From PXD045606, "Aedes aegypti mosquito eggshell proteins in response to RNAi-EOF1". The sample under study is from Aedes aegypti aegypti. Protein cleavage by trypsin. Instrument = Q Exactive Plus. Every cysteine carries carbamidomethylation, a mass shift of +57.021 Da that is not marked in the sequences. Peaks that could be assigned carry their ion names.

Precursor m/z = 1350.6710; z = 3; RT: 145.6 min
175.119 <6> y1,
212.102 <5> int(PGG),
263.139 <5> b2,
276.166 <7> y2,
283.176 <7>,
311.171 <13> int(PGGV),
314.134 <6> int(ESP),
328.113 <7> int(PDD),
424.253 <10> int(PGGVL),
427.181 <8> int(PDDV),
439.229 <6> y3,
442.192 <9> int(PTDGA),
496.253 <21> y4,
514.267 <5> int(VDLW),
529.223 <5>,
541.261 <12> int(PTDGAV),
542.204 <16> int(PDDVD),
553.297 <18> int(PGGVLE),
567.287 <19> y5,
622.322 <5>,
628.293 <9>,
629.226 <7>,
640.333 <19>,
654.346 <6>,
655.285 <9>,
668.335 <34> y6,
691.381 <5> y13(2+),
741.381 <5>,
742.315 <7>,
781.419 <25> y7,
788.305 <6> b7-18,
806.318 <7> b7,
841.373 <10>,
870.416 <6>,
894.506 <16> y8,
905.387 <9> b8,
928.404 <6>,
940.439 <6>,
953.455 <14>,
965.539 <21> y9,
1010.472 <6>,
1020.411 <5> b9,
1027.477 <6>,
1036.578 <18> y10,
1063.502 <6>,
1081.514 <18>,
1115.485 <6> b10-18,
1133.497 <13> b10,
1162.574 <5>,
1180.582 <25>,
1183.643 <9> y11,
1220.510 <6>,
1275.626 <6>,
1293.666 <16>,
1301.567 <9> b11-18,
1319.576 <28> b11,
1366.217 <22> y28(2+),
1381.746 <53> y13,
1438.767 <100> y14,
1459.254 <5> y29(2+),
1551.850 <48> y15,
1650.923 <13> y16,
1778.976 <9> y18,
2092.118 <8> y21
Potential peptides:
1. VYESPDDVDLWPGGVLESPTDGAVIGPTFAALLTAGYTR | confident
Modifications: none; Calculated mass: 4048.9946 Da; Backbone bonds with an ion: 23 of 38; Precursor neutral mass: 4048.991 Da; Residues the ladder does not order: V1-Y2, E3-D7, P12-S18, P19-D21, G22-A23, P27-T28